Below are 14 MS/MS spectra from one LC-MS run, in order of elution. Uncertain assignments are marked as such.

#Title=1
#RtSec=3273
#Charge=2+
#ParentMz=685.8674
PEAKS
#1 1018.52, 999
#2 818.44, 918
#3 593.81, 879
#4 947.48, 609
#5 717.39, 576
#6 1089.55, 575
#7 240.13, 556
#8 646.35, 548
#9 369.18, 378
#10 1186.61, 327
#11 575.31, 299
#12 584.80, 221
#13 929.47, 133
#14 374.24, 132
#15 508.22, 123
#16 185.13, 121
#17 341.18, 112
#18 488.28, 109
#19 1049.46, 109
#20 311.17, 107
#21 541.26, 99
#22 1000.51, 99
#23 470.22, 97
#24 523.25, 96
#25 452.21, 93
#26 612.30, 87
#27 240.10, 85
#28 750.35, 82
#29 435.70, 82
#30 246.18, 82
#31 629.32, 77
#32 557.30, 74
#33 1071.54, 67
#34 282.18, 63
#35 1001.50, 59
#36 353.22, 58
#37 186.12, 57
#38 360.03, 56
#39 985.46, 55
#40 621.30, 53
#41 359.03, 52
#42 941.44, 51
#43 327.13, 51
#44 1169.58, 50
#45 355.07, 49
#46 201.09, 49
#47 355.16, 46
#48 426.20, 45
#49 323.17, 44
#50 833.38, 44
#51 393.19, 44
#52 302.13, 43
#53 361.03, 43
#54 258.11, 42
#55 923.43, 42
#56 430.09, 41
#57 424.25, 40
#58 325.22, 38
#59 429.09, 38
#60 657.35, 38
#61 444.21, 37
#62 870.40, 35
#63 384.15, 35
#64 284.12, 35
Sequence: IAPAAETAASNGAVK (99%)
Chemical formula: C58H99N17O21; Monoisotopic mass: 1369.7201 Da; Matched intensity: 82%; Source protein: Phosphate-binding protein (CT0895, Q8KDZ9)
Peak labels: 1018.52 (y11), 818.44 (y9), 593.81 (y13++), 947.48 (y10), 717.39 (y8), 1089.55 (y12), 240.13 (internal APA), 646.35 (y7), 369.18 (internal PAAE), 1186.61 (y13), 575.31 (y6), 584.80 (y13-H2O++), 929.47 (y10-H2O), 374.24 (y4), 185.13 (b2), 488.28 (y5), 311.17 (internal APAA), 541.26 (internal PAAETA), 1000.51 (y11-H2O), 470.22 (internal PAAET), 246.18 (y2), 629.32 (y14++), 557.30 (y6-H2O), 1071.54 (y12-H2O), 282.18 (b3), 1001.50 (y11-NH3), 353.22 (b4), 1169.58 (y13-NH3), 201.09 (internal AE), 302.13 (internal AET), 424.25 (b5), 325.22 (a4), 284.12 (internal AET-H2O)

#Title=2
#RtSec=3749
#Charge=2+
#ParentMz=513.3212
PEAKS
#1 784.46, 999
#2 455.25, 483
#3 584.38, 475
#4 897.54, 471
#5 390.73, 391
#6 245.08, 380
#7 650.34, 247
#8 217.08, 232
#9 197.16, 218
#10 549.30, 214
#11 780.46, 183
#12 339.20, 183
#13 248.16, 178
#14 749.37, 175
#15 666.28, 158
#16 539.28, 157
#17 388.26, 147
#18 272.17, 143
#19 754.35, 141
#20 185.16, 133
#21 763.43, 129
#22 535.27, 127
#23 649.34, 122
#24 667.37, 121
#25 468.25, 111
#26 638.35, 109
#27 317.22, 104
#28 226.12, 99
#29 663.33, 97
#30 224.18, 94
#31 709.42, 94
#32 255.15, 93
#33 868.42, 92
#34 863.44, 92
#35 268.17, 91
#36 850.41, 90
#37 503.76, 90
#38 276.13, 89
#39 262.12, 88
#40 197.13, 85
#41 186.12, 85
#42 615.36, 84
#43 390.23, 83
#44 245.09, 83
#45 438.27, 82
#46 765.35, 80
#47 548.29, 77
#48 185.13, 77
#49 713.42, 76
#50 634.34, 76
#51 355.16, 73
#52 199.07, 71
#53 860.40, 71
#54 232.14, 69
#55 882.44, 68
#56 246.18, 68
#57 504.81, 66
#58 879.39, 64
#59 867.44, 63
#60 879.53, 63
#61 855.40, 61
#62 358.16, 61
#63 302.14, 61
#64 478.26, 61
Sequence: KIAEPVAAVK (99%)
Chemical formula: C47H84N12O13; Monoisotopic mass: 1024.6281 Da; Matched intensity: 39%; Source protein: TonB C-terminal domain-containing protein (CT0635, Q8KEQ1)
Peak labels: 784.46 (y8), 584.38 (y6), 897.54 (y9), 390.73 (b8++), 780.46 (b8), 339.20 (internal PVAA), 388.26 (y4), 763.43 (b8-NH3), 317.22 (y3), 224.18 (b2-H2O), 709.42 (b7), 268.17 (internal PVA), 438.27 (internal PVAAV), 713.42 (y7), 246.18 (y2), 504.81 (parent-NH3++), 879.53 (b9)

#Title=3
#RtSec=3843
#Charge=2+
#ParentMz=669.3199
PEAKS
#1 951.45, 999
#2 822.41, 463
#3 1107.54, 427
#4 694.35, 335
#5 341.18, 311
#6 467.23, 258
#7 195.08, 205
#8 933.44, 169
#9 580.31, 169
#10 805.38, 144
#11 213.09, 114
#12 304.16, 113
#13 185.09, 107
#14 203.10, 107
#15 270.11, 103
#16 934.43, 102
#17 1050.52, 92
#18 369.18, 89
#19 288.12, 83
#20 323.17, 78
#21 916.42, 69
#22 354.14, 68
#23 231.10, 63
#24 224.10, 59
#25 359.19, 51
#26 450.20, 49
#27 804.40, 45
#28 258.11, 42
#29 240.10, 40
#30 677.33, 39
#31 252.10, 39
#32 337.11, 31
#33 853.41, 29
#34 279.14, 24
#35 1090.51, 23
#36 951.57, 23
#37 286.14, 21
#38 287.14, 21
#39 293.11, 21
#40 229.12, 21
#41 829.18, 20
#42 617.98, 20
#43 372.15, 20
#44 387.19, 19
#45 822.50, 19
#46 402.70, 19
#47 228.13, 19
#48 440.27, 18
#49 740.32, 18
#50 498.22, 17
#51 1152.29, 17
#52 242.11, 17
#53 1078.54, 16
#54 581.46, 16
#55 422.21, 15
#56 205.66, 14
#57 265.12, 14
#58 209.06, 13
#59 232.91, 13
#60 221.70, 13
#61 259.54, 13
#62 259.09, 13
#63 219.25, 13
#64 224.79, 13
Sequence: ETGVEQNLYER (99%)
Chemical formula: C56H88N16O22; Monoisotopic mass: 1336.6259 Da; Matched intensity: 79%; Source protein: Adenylylsulfate reductase, alpha subunit (apsA, Q8KE27)
Peak labels: 951.45 (y7), 822.41 (y6), 1107.54 (y9), 694.35 (y5), 467.23 (y3), 933.44 (y7-H2O), 580.31 (y4), 805.38 (y6-NH3), 213.09 (b2-H2O), 304.16 (y2), 203.10 (a2), 270.11 (b3-H2O), 934.43 (y7-NH3), 1050.52 (y8), 369.18 (b4-H2O), 288.12 (b3), 354.14 (internal EQN-H2O), 231.10 (b2), 359.19 (a4), 450.20 (y3-NH3), 804.40 (y6-H2O), 258.11 (internal EQ), 240.10 (internal EQ-H2O), 677.33 (y5-NH3), 853.41 (b8-H2O), 1090.51 (y9-NH3), 286.14 (internal GVE), 287.14 (y2-NH3), 293.11 (internal YE), 229.12 (internal VE), 372.15 (internal EQN), 387.19 (b4), 402.70 (y6-H2O++), 228.13 (internal NL), 740.32 (b7-H2O), 498.22 (b5-H2O), 265.12 (internal YE-CO)

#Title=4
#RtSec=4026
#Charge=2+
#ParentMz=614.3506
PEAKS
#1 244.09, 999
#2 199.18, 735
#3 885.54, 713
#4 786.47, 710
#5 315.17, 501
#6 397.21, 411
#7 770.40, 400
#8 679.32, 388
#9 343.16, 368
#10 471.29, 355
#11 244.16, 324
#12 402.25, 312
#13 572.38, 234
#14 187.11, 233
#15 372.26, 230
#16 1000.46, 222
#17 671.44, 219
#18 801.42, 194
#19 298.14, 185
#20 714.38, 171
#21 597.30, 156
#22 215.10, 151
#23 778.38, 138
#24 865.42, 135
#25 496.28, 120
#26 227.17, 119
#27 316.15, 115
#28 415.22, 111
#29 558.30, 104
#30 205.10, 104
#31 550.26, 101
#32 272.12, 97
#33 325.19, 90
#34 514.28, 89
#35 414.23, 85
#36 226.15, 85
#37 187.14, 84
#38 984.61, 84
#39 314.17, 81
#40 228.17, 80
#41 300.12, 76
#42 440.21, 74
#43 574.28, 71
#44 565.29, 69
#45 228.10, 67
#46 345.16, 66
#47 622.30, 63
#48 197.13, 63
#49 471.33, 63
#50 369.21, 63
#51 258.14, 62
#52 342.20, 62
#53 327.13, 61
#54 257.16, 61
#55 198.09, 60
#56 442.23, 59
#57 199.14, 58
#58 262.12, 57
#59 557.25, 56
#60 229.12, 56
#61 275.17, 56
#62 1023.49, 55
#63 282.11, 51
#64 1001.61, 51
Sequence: AGDVVDVTVKPK (99%)
Chemical formula: C54H94N14O18; Monoisotopic mass: 1226.6871 Da; Matched intensity: 46%; Source protein: Trigger factor (tig, Q8KB57)
Peak labels: 244.09 (b3), 885.54 (y8), 786.47 (y7), 315.17 (a4), 343.16 (b4), 244.16 (y2), 572.38 (y5), 372.26 (y3), 671.44 (y6), 298.14 (internal DVT-H2O), 316.15 (internal DVT), 415.22 (internal VDVT), 272.12 (internal GDV), 414.23 (a5), 226.15 (y2-H2O), 984.61 (y9), 314.17 (internal DVV), 471.33 (y4), 442.23 (b5), 557.25 (b6)
Looks chimeric with: LIDDPSDPVQK (2+, m/z 613.82): 227.17 (b2), 275.17 (y2), 342.20 (b3), 471.29 (y4), 770.40 (y7), 1000.46 (y9)

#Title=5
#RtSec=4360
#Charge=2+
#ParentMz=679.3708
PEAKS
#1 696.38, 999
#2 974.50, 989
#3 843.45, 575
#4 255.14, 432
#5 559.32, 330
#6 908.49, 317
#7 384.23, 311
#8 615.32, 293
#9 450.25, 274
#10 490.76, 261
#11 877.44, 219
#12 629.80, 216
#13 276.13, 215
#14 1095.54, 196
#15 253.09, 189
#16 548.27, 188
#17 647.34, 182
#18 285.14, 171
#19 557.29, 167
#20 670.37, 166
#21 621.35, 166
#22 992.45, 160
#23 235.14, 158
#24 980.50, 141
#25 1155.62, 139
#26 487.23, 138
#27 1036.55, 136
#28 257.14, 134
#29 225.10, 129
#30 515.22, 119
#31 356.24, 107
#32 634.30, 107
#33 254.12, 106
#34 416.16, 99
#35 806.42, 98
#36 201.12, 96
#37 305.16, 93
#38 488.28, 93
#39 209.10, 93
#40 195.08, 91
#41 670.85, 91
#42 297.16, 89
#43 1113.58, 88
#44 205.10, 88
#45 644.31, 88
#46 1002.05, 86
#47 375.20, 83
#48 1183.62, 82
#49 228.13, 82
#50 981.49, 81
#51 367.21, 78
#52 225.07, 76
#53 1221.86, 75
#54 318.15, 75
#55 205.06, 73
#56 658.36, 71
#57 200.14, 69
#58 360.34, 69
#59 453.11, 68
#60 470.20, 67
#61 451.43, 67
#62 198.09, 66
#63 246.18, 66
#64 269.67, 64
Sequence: LNRPAQVEAGFR (99%)
Chemical formula: C59H96N20O17; Monoisotopic mass: 1356.7262 Da; Matched intensity: 33%; Source protein: Bacteriochlorophyll a protein (fmoA, Q46393)
Peak labels: 974.50 (y9), 908.49 (b8), 384.23 (b3), 450.25 (y4), 276.13 (internal AGF), 557.29 (y10-NH3++), 670.37 (parent-H2O++), 1155.62 (a11), 1036.55 (b10), 356.24 (a3), 806.42 (y7), 305.16 (y2-NH3), 670.85 (parent-NH3++), 297.16 (internal PAQ), 1113.58 (y10-NH3), 1183.62 (b11), 228.13 (b2), 367.21 (b3-NH3), 200.14 (a2)
Looks chimeric with: VYDHFHAIAER (2+, m/z 679.34): 375.20 (y3), 488.28 (y4), 515.22 (b4), 559.32 (y5), 696.38 (y6), 843.45 (y7), 980.50 (y8), 1095.54 (y9)

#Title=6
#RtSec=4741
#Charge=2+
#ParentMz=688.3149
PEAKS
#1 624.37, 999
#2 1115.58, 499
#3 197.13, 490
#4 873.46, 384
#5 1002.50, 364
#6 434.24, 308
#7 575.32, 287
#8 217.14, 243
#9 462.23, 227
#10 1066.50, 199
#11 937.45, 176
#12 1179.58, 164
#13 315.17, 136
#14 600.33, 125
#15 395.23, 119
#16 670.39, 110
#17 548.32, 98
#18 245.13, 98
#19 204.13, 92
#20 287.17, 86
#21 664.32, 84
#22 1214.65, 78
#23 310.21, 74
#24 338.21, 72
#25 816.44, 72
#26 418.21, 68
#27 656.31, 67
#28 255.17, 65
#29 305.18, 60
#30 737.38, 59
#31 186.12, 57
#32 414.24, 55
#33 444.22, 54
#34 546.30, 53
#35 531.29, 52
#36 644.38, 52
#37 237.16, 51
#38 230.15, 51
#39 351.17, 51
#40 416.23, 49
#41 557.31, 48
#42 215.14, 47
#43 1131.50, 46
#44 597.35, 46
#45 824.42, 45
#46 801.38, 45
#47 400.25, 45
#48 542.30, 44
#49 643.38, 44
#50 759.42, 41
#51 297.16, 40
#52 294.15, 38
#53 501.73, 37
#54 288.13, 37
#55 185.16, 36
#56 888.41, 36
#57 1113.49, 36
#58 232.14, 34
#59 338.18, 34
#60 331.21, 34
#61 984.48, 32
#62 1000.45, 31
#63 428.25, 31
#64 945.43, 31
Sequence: MLENSHWM(+15.99)VGR (90%)
Chemical formula: C58H90N18O17S2; Monoisotopic mass: 1374.6173 Da; Matched intensity: 14%; Source protein: Uncharacterized protein (CT1804, Q8KBI3)
Peak labels: 217.14 (a2), 600.33 (y5-CH4SO), 245.13 (b2), 664.32 (y5), 656.31 (parent-CH4SO++), 737.38 (y6-CH4SO), 414.24 (y4-CH4SO), 1131.50 (y9), 824.42 (y7-CH4SO), 801.38 (y6), 501.73 (y8++), 888.41 (y7), 1113.49 (y9-H2O), 232.14 (y2), 331.21 (y3)

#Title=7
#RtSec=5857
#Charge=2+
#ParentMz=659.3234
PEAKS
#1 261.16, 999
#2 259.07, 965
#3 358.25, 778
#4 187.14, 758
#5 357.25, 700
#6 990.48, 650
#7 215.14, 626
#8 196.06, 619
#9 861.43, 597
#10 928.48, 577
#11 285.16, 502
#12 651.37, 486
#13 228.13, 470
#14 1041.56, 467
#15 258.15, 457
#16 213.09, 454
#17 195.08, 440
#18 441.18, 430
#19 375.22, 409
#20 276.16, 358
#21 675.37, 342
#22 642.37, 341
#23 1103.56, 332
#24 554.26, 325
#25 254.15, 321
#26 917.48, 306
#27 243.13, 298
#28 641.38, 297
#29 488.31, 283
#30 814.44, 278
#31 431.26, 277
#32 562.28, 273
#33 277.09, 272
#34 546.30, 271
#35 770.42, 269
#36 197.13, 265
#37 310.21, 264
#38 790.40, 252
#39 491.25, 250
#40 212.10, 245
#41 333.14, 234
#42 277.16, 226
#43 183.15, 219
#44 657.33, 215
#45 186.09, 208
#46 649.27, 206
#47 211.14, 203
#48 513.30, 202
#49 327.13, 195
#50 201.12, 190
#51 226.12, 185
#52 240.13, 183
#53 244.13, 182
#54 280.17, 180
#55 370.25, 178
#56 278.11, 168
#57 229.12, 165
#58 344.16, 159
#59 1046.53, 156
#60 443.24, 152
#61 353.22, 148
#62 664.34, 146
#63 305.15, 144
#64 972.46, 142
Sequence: EM(+15.99)INYYLVEK (99%)
Chemical formula: C60H92N12O19S; Monoisotopic mass: 1316.6322 Da; Matched intensity: 27%; Source protein: Penicillin-binding protein 2 (mrdA, Q8KEW6)
Peak labels: 259.07 (b2-H2O), 928.48 (y7), 651.37 (y5), 1041.56 (y8), 258.15 (y2-H2O), 213.09 (b2-CH4SO), 441.18 (internal NYY), 375.22 (y3), 276.16 (y2), 554.26 (internal INYY), 488.31 (y4), 814.44 (y6), 277.09 (b2), 649.27 (b5-H2O)

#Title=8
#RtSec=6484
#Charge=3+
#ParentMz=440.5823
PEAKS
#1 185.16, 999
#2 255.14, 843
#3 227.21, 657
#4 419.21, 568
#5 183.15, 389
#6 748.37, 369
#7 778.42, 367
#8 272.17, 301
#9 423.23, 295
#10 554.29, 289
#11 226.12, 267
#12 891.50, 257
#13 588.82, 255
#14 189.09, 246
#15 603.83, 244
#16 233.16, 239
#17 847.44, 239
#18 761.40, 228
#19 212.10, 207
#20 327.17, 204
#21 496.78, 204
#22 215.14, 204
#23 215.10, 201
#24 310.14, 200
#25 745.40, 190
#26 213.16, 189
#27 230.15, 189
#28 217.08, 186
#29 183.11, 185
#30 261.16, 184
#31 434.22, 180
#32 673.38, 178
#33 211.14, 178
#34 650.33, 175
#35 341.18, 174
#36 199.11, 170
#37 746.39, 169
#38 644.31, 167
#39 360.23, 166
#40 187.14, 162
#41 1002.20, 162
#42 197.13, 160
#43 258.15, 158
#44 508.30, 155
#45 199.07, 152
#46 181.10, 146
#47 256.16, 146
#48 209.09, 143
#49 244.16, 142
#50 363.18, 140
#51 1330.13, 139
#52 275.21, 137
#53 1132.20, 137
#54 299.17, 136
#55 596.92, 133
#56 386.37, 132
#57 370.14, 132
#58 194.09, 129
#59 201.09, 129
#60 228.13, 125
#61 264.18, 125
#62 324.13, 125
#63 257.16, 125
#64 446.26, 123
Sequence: LVDTLFRDVNK (99%)
Chemical formula: C59H98N16O18; Monoisotopic mass: 1318.7245 Da; Matched intensity: 22%; Source protein: Coproporphyrinogen-III oxidase (hemN, Q8KFF5)
Peak labels: 185.16 (a2), 778.42 (y6), 554.29 (y9++), 891.50 (y7), 603.83 (y10++), 761.40 (y6-NH3), 496.78 (y8++), 213.16 (b2), 261.16 (y2), 360.23 (y3), 446.26 (y7++)

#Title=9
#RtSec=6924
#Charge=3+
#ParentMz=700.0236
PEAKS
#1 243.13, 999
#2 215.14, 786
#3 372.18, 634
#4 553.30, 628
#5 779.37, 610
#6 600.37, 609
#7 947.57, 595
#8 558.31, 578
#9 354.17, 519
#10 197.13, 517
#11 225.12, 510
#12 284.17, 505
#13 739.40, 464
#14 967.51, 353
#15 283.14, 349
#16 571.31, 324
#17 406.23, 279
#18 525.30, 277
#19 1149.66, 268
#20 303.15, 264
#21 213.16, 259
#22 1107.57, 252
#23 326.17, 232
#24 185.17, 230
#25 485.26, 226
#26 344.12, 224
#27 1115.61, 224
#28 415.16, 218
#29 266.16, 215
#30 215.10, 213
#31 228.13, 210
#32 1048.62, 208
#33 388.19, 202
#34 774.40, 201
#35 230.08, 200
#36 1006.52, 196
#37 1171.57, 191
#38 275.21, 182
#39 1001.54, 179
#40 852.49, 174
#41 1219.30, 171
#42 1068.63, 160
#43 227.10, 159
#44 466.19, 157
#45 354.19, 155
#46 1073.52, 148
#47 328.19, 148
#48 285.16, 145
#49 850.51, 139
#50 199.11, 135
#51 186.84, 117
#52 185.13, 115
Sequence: (-17.03)-QIYFDNNATTPLHPEVKK (90%)
Chemical formula: C96H144N24O29; Monoisotopic mass: 2097.0531 Da; Matched intensity: 23%; Source protein: cysteine desulfurase (iscS, Q8KB03)
Peak labels: 600.37 (y5), 947.57 (y8), 197.13 (a2), 225.12 (b2), 1149.66 (y10), 326.17 (internal PEV), 344.12 (internal DNN), 1048.62 (y9), 388.19 (b3), 275.21 (y2), 850.51 (y7)

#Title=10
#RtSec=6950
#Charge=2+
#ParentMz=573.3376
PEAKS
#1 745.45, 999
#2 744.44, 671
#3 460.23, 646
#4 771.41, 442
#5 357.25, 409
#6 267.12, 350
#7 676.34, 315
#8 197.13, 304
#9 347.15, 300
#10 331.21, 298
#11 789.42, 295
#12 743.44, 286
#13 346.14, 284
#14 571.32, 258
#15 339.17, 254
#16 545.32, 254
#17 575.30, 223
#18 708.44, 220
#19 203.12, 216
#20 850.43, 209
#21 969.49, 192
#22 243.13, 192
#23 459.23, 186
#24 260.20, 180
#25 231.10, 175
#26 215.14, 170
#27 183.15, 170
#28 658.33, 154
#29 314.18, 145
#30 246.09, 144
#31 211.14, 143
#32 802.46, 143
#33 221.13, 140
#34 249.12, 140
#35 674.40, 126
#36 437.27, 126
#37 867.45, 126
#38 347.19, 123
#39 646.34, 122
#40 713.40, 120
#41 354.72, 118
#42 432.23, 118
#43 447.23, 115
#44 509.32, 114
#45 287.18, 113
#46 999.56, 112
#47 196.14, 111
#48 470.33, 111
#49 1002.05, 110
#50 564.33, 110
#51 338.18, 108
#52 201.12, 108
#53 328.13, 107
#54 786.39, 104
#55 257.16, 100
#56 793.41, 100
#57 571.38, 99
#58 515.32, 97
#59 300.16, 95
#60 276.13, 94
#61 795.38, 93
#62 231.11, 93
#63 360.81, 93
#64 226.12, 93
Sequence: KEDRFIPLK (50%); alternatively EKDRFIPLK (45%)
The peaks leave doubt about the order of one residue pair.
Peak labels (first sequence): 771.41 (b6-H2O), 357.25 (y3), 676.34 (b5), 789.42 (b6), 260.20 (y2), 658.33 (b5-H2O), 999.56 (b8), 470.33 (y4), 564.33 (parent-H2O++)
Looks chimeric with: M(+15.99)FGFAVEAEK (2+, m/z 572.77): 347.19 (y3), 646.34 (y6), 793.41 (y7), 850.43 (y8)

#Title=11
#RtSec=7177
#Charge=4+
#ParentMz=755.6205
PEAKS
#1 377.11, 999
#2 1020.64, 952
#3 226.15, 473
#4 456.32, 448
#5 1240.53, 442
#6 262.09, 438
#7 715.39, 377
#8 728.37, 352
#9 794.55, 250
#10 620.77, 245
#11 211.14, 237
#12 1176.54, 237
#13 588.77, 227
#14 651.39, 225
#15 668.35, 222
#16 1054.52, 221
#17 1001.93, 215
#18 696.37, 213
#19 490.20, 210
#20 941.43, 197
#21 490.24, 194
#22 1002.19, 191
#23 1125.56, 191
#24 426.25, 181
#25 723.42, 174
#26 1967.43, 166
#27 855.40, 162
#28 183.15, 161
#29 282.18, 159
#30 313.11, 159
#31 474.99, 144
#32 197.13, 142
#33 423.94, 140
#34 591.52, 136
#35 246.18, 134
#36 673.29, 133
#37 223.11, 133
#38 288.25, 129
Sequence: M(+15.99)PDFREYGIDVPKPGSVEAEAPKPM(+15.99)AR (60%)
Peak labels: 1240.53 (b10), 715.39 (y6), 728.37 (y14++), 620.77 (b10++), 651.39 (y6-CH4SO), 696.37 (y14-CH4SO++), 490.24 (y4), 426.25 (y4-CH4SO)

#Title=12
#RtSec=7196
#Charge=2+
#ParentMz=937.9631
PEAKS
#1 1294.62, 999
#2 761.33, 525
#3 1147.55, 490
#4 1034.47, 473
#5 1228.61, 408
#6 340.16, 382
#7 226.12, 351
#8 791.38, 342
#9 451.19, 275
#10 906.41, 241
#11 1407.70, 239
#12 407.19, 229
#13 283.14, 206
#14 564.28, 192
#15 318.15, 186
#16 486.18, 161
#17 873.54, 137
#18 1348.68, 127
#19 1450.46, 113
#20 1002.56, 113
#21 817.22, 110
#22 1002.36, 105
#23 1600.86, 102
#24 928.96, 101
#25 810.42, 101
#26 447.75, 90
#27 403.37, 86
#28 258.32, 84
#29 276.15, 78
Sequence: QGGPQIFIQDMNSGQVR (90%)
Chemical formula: C79H127N25O26S; Monoisotopic mass: 1873.9105 Da; Matched intensity: 61%; Source protein: Protein TolB homolog (CT0636, Q8KEQ0)
Peak labels: 1294.62 (y11), 1147.55 (y10), 1034.47 (y9), 340.16 (b4), 226.12 (internal PQ), 791.38 (y7), 451.19 (b5-NH3), 906.41 (y8), 1407.70 (y12), 283.14 (internal GPQ), 564.28 (b6-NH3), 928.96 (parent-H2O++)

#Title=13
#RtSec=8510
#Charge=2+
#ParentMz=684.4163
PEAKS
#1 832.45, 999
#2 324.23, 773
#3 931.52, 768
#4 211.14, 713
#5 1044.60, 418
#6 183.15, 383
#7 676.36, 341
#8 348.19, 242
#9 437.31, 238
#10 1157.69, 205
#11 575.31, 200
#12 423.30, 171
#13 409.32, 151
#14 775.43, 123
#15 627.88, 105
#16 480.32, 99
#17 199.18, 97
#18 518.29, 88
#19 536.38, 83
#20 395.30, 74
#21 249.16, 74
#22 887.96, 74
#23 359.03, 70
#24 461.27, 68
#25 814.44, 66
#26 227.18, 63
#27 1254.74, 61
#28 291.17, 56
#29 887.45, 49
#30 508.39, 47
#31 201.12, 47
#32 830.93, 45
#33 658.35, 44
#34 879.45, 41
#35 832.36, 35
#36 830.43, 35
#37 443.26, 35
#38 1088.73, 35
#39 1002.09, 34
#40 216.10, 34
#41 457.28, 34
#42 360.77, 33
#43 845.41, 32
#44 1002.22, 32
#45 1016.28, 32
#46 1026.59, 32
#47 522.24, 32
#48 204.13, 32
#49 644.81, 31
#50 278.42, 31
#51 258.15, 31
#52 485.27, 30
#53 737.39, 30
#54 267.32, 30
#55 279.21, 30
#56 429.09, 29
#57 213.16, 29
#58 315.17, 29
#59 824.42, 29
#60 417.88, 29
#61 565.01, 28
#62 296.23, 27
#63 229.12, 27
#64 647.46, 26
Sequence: LPLLVGVTGGIGSGK (99%)
Chemical formula: C62H110N16O18; Monoisotopic mass: 1366.8184 Da; Matched intensity: 86%; Source protein: Dephospho-CoA kinase (coaE, Q8KD46)
Peak labels: 832.45 (y10), 324.23 (b3), 931.52 (y11), 211.14 (b2), 1044.60 (y12), 183.15 (a2), 676.36 (y8), 348.19 (y4), 437.31 (b4), 1157.69 (y13), 575.31 (y7), 423.30 (internal PLLV), 409.32 (a4), 775.43 (y9), 627.88 (y14++), 480.32 (internal PLLVG), 199.18 (internal LL-CO), 518.29 (y6), 536.38 (b5), 461.27 (y5), 814.44 (y10-H2O), 227.18 (internal LL), 1254.74 (y14), 291.17 (y3), 508.39 (a5), 201.12 (internal VT), 658.35 (y8-H2O), 443.26 (y5-H2O), 216.10 (internal TGG), 1026.59 (y12-H2O), 204.13 (y2), 258.15 (internal GVT), 213.16 (internal LV), 315.17 (internal GVTG), 296.23 (a3)

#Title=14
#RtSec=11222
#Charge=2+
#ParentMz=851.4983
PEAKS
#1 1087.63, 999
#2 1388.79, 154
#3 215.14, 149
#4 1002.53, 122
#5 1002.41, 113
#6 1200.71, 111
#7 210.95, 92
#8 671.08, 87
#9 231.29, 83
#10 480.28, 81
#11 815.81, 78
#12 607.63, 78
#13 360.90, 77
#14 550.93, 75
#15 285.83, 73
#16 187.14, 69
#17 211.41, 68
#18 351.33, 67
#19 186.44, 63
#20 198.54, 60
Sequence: TLVSTLPVFLNALTGR (90%)
Chemical formula: C78H132N20O22; Monoisotopic mass: 1700.9825 Da; Matched intensity: 55%; Source protein: Protein translocase subunit SecA (secA, Q8KD18)
Peak labels: 1087.63 (y10), 1388.79 (y13), 215.14 (b2), 1200.71 (y11), 187.14 (a2)

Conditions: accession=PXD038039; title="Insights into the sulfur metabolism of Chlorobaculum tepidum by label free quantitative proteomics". The sample is from Chlorobaculum tepidum TLS. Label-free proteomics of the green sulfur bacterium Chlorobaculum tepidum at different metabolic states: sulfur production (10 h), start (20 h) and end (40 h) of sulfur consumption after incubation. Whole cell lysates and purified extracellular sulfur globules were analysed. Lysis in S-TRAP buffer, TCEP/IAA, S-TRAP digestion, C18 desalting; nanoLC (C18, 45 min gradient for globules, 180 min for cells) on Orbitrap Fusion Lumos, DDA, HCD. Sample conditions: material: whole cell lysate; time: 40 hours post incubation. Protein cleavage by trypsin. Precursor fragmentation: HCD.